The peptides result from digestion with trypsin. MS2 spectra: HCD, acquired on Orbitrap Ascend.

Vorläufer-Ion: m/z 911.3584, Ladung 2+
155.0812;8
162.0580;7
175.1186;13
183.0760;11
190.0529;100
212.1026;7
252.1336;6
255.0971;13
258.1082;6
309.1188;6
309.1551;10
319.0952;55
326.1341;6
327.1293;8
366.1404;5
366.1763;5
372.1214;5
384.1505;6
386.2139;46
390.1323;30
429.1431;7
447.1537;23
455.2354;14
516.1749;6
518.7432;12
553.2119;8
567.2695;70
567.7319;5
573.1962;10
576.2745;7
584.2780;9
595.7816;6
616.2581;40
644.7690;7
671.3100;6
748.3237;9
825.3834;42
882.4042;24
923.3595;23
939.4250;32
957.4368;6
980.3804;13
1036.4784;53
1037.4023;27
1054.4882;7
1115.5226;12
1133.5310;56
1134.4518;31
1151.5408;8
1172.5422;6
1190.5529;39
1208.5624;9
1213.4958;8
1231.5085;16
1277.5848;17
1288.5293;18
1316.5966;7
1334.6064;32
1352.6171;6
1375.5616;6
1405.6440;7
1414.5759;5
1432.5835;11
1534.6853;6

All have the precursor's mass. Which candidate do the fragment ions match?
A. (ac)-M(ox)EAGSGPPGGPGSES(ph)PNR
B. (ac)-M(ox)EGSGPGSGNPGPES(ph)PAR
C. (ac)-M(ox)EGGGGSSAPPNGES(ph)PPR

(ac)-M(ox)EAGSGPPGGPGSES(ph)PNR, candidate A. Matched b and y ion counts: 18 for A, 3 for B and 3 for C.

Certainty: 0.99
Identified fragments: GP internal 155.0812; a1 162.0580; y1 175.1186; b1 190.0529; PN internal 212.1026; GPP internal 252.1336; b2-CH4SO 255.0971; EAG internal 258.1082; GPPG internal 309.1551; b2 319.0952; b3-CH4SO 326.1341; PGGPG internal 366.1763; b3-H2O 372.1214; y3 386.2139; b3 390.1323; b4-H2O 429.1431; b4 447.1537; y4-H3PO4 455.2354; b5-H2O 516.1749; y11-H3PO4^2 518.7432; y4 553.2119; y12-H3PO4^2 567.2695; y11^2 567.7319; b6-H2O 573.1962; y5-H3PO4 584.2780; y13-H3PO4^2 595.7816; y12^2 616.2581; y13^2 644.7690; y6-H3PO4 671.3100; y8-H3PO4 825.3834; y9-H3PO4 882.4042; y8 923.3595; y10-H3PO4 939.4250; y9 980.3804; y11-H3PO4 1036.4784; y10 1037.4023; y12-H3PO4 1133.5310; y11 1134.4518; y13-H3PO4 1190.5529; y12-H2O 1213.4958; y12 1231.5085; y14-H3PO4 1277.5848; y13 1288.5293; y15-H3PO4 1334.6064; y14 1375.5616; y16-H3PO4 1405.6440; y15-H2O 1414.5759; y15 1432.5835; y17-H3PO4 1534.6853